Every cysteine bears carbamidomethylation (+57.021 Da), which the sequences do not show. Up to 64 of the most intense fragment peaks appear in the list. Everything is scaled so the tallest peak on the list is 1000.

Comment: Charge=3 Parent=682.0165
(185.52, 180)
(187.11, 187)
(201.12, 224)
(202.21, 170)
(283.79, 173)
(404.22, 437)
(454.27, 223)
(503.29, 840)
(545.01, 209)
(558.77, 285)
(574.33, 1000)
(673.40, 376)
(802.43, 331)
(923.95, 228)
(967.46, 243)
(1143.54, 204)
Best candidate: LASTVQGNQEDVEVAVSAAR (90%)
PTMs: none
Error: +2.2 ppm
Explained intensity: 72%
Bond coverage: 6 of 19
Protein match: Aldehyde dehydrogenase domain-containing protein (TRIADDRAFT_23891, B3RW19)
Protein positions: 91-110
Measured neutral mass: 2043.028 Da
Fragment ions: 187.11 (VS internal); 201.12 (TV internal); 404.22 (y4); 454.27 (b5-H2O); 503.29 (y5); 574.33 (y6); 673.40 (y7); 802.43 (y8); 1143.54 (b11)

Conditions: The material is from Trichoplax sp. H2. Experimental condition: material: whole animals. Protease: trypsin. Fragmentation by HCD; spectra measured on Q Exactive.